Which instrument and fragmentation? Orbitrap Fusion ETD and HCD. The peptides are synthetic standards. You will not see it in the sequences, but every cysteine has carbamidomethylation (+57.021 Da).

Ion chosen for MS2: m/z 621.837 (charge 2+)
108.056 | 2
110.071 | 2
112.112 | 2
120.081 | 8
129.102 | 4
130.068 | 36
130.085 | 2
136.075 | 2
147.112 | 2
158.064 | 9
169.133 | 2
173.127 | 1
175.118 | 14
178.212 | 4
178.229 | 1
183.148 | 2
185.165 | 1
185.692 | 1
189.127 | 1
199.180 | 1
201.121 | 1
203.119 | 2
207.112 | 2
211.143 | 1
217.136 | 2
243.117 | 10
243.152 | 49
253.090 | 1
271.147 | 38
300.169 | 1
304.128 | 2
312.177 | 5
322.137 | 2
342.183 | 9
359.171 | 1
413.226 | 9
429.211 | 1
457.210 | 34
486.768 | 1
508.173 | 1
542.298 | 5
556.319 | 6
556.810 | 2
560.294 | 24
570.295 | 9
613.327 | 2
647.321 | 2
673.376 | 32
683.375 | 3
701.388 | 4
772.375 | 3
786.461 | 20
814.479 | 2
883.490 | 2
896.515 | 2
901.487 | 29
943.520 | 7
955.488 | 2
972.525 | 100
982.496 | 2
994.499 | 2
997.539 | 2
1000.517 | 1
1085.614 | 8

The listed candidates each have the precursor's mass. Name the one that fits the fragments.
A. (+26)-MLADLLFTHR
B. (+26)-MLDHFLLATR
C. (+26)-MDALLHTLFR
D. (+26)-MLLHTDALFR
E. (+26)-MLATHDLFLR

Answer: A

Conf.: probable, 85%
Assignments:
mz,ion
110.071,Imm-H
120.081,Imm-F
130.068,a1+
158.064,b1+
175.118,y1+
243.152,a2+
271.147,b2+
312.177,y2+
342.183,b3+
413.226,y3+
429.211,a4+
457.210,b4+
486.768,y8++
542.298,a5+
560.294,y4+
570.295,b5+
613.327,precursor-NH3++
673.376,y5+
683.375,b6+
786.461,y6+
901.487,y7+
955.488,y8-NH3+
972.525,y8+
1085.614,y9+